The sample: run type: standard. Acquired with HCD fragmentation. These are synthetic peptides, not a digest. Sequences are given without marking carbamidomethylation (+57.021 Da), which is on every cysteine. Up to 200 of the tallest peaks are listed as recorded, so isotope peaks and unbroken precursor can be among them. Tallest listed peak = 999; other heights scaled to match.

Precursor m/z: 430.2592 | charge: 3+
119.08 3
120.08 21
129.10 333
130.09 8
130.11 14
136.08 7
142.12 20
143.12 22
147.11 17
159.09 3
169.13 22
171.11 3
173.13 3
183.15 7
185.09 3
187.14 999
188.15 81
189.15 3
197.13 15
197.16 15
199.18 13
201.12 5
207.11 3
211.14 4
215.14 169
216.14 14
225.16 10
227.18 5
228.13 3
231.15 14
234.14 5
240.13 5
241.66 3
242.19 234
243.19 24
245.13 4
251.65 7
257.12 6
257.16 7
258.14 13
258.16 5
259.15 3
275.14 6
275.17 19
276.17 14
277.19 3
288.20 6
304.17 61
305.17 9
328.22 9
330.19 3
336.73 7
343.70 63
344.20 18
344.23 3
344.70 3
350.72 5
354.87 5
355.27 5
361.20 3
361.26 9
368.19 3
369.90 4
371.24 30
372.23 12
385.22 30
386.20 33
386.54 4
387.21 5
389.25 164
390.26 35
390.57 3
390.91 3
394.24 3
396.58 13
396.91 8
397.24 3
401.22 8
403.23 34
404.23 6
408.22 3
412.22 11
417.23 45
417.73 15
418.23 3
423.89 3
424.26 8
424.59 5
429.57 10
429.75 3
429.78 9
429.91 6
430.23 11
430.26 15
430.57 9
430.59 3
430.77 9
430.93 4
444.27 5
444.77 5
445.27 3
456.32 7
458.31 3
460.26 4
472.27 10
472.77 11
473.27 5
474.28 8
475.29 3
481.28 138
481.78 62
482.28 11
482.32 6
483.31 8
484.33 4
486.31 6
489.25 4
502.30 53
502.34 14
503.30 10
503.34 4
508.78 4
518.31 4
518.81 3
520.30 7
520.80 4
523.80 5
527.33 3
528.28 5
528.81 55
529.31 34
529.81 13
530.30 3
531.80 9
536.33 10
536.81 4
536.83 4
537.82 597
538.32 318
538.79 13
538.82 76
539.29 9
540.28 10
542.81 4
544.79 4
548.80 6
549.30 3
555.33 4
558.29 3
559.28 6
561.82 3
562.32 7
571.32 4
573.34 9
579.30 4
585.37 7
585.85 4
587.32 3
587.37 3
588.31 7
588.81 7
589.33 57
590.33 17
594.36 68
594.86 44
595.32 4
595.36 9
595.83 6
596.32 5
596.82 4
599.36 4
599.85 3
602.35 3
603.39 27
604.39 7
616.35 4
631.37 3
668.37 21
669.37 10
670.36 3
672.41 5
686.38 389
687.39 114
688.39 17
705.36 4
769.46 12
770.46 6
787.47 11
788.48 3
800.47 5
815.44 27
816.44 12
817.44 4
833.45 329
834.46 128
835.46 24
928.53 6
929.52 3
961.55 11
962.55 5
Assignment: TILKFPSVQQK (firm, 99%)
PTMs: none
Chemical formula: C60H101N15O16
Calculated mass: 1287.7551 Da
Error: +0.5 ppm
Neutral mass: 1287.756 Da
Stretches of unproven order: none
Fragment annotation: 120.08 = immonium F | 129.10 = y1-H2O | 130.09 = y1-NH3 | 130.11 = y1-H2O isotope | 147.11 = y1 | 185.09 = internal PS | 187.14 = a2 | 188.15 = a2 isotope | 189.15 = a2 2nd isotope | 197.13 = b2-H2O | 199.18 = internal IL-CO | 215.14 = b2 | 216.14 = b2 isotope | 227.18 = internal IL | 228.13 = internal VQ | 242.19 = internal LK | 243.19 = internal LK isotope | 245.13 = internal FP | 251.65 = y4^2+ | 257.12 = internal QQ | 257.16 = y2-H2O | 258.14 = y2-NH3 | 259.15 = y2-NH3 isotope | 275.17 = y2 | 276.17 = internal KF | 328.22 = b3 | 343.70 = y6^2+ | 344.20 = y6^2+ isotope | 344.70 = y6^2+ 2nd isotope | 350.72 = b6^2+ | 355.27 = internal ILK | 385.22 = y3-H2O | 386.20 = y3-NH3 | 387.21 = y3-NH3 isotope | 389.25 = internal LKF | 390.26 = internal LKF isotope | 394.24 = b7^2+ | 396.58 = y10^3+ | 396.91 = y10^3+ isotope | 397.24 = y10^3+ 2nd isotope | 403.23 = y3 | 404.23 = y3 isotope | 408.22 = y7-H2O^2+ | 412.22 = internal PSVQ | 417.23 = y7^2+ | 417.73 = y7^2+ isotope | 418.23 = y7^2+ 2nd isotope | 424.26 = precursor-H2O^3+ | 424.59 = precursor-H2O^3+ isotope | 456.32 = b4 | 460.26 = internal KFPS | 472.27 = y8-H2O^2+ | 472.77 = y8-NH3^2+ | 473.27 = y8-NH3^2+ isotope | 481.28 = y8^2+ | 481.78 = y8^2+ isotope | 482.28 = y8^2+ 2nd isotope | 486.31 = internal LKFP | 502.30 = y4 | 502.34 = internal ILKF | 503.30 = y4 isotope | 503.34 = internal ILKF isotope | 528.81 = y9-H2O^2+ | 529.31 = y9-H2O^2+ isotope | 529.81 = y9-H2O^2+ 2nd isotope | 537.82 = y9^2+ | 538.32 = y9^2+ isotope | 538.82 = y9^2+ 2nd isotope | 540.28 = internal PSVQQ | 571.32 = y5-H2O | 585.85 = y10-NH3^2+ | 589.33 = y5 | 590.33 = y5 isotope | 594.36 = y10^2+ | 594.86 = y10^2+ isotope | 595.36 = y10^2+ 2nd isotope | 603.39 = b5 | 604.39 = b5 isotope | 668.37 = y6-H2O | 686.38 = y6 | 687.39 = y6 isotope | 688.39 = y6 2nd isotope | 769.46 = b7-H2O | 770.46 = b7-H2O isotope | 787.47 = b7 | 788.48 = b7 isotope | 815.44 = y7-H2O | 833.45 = y7 | 834.46 = y7 isotope | 835.46 = y7 2nd isotope | 961.55 = y8 | 962.55 = y8 isotope